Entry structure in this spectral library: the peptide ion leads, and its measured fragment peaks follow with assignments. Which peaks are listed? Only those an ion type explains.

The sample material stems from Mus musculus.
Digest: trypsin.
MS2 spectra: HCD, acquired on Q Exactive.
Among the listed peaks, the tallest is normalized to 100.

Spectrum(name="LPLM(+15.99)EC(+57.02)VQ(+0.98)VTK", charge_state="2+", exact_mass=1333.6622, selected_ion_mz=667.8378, MZ=[1124.530,1060.530,1011.446,947.447,864.410,735.366,611.295,579.297,506.227,476.269,358.179,347.228,248.160,230.149,211.143,183.148,147.112,130.085,129.102,102.055], I=[30,23,54,54,40,17,67,51,13,15,22,20,76,14,100,96,77,44,77,26], annotation=["y9","y9-64","y8","y8-64","y7","y6","y10^2","y10-64^2","y8^2","y4","internal-PLM(+15.99)","y3","y2","y2-18","b2","a2","y1","y1-17","y1-18","Imm-E"])
Match confidence: almost certain

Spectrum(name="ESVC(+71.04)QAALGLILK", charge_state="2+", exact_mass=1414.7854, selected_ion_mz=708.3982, MZ=[1100.648,926.602,909.573,798.543,727.505,671.281,656.469,550.828,543.385,486.364,374.149,373.280,355.234,298.139,284.196,260.196,217.081,199.071,189.087,147.112,130.086,129.102], I=[71,54,31,100,70,18,47,16,58,18,15,36,26,49,26,64,29,70,17,45,26,34], annotation=["y10","y9","y9-17","y8","y7","b6-18","y6","y10^2","y5","y4","internal-C(+71.04)QA","y3","internal-ALGL","b3-18","internal-LGL","y2","b2","b2-18","a2","y1","y1-17","y1-18"])
Match confidence: highly likely